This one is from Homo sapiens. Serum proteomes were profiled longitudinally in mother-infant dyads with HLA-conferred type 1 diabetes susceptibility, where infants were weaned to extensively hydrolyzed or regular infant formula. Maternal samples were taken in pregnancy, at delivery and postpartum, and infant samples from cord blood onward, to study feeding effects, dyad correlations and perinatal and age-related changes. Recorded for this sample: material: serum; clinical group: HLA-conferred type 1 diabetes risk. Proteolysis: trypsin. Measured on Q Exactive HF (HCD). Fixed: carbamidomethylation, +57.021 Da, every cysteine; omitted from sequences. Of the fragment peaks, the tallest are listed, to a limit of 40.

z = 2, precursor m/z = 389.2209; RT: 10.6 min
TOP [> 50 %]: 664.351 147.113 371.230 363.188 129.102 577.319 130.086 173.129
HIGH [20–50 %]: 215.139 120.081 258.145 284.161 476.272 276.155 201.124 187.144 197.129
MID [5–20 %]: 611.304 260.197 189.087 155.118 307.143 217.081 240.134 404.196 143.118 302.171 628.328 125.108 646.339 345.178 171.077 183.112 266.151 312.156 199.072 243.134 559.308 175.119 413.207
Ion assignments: 129.102 is y1-H2O, 130.086 is y1-NH3, 147.113 is y1, 171.077 is internal ST-H2O, 173.129 is a2, 183.112 is b2-H2O, 187.144 is internal TL-CO, 189.087 is internal ST, 197.129 is internal TL-H2O, 199.072 is internal SE-H2O, 201.124 is b2, 215.139 is internal TL, 217.081 is internal SE, 258.145 is y2-H2O, 276.155 is y2, 284.161 is b3-H2O, 302.171 is b3, 345.178 is y3-H2O, 363.188 is y3, 476.272 is y4, 559.308 is y5-H2O, 577.319 is y5, 646.339 is y6-H2O, 664.351 is y6
Peptide call: LSTLSEK
Assignment confidence: confident, 99%
PTMs: none
Error: -0.9 ppm
Matched intensity: 75%
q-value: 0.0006
Protein's organism: Homo sapiens
Precursor neutral mass: 776.427 Da